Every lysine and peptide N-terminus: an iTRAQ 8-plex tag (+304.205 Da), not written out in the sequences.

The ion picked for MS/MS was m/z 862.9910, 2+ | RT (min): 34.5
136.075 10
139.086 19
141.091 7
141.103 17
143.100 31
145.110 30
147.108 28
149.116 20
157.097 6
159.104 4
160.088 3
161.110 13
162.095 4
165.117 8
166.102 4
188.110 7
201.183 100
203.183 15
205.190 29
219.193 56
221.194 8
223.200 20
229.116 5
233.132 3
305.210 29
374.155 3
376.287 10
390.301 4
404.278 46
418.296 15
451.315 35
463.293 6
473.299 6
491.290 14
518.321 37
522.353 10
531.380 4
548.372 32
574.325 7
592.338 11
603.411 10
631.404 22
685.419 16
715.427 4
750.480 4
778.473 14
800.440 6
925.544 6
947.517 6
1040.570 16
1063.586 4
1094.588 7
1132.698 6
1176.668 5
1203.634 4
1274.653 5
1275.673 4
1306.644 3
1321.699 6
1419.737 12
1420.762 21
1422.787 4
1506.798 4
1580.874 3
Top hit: VNIFFDYAK [99%]
Chemical formula: C69[13C]14H125N17[15N]2O20 | Monoisotopic mass: 1723.9759 Da | Precursor mass error: -4.9 ppm | Cleavages seen: 8 of 8 | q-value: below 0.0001
Fragment annotation: b1 404.278; b2 518.321; y1 451.315; intact tag 305.210; b3 631.404; b6 1040.570; y3 685.419; b4 778.473; a1 376.287; immonium Y 136.075; y2 522.353; a3 603.411; y6 1094.588; y5 947.517; y8 1321.699; b5 925.544; y4 800.440; b8 1274.653; b7 1203.634; a4 750.480

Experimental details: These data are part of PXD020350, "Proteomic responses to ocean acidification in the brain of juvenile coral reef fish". Sample: Acanthochromis polyacanthus. Recorded for this sample: material: whole brain; time: juvenile, 5 weeks old; extract: protein, tryptic peptides, SCX fractionated; mixed channels: control and elevated CO2 (short-term, long-term, inter-generational) for sensitive and tolerant parental phenotypes. The proteins were cleaved with trypsin. MS instrument: Q Exactive HF.